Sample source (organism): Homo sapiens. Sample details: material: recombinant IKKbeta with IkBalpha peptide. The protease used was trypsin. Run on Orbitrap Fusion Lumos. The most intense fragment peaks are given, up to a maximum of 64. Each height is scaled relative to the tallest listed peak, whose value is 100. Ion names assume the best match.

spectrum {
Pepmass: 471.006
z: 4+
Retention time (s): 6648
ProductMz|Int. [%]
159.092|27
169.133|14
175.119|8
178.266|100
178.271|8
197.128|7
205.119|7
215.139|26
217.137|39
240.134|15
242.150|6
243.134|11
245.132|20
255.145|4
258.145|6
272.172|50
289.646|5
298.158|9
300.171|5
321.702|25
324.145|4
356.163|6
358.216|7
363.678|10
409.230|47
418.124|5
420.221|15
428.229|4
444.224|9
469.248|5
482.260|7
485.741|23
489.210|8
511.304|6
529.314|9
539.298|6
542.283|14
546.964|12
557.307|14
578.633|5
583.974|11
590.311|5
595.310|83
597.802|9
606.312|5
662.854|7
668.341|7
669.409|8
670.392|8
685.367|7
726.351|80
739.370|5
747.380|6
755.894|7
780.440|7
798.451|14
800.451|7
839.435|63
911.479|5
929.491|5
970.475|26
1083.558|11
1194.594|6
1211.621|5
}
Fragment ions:
y_1 +R	175.119
y_2 +P	272.172
y_3 +H	409.230
y_3++	205.119
y_4 +W	595.310
y_4++	298.158
y_5 +M	726.351
y_5++	363.678
y_6 +L	839.435
y_6++	420.221
y_7 +M	970.475
y_7++	485.741
y_8 +L	1083.558
y_8++	542.283
y_9 +Q	1211.621
y_9++	606.312
y_10++ +L	662.854
y_11++ +W	755.894
y_12+++ +K	546.964
b_2 +LE	243.134
b_4 +KW	557.307
b_5 +L	670.392
b_6 +Q	798.451
y_2-NH3	255.145
y_4-NH3++	289.646
y_9-NH3	1194.594
y_9-NH3++	597.802
y_11-NH3++	747.380
b_4-H2O	539.298
b_6-H2O	780.440
a_2	215.139
a_4	529.314
LM-CO internal	217.137
EK-H2O internal	240.134
LQ internal	242.150
LM internal	245.132
EK internal	258.145
WL internal	300.171
WH internal	324.145
LML internal	358.216
WLQ internal	428.229
EKW internal	444.224
Imm-W	159.092
Candidates, best first:
* LEKWLQLMLMWHPR (prob. 0.99)
Share of listed intensity explained: 75%
Bond coverage: 12 of 13
Neutral mass: 1879.995 Da
Residues the ladder does not order: L1-E2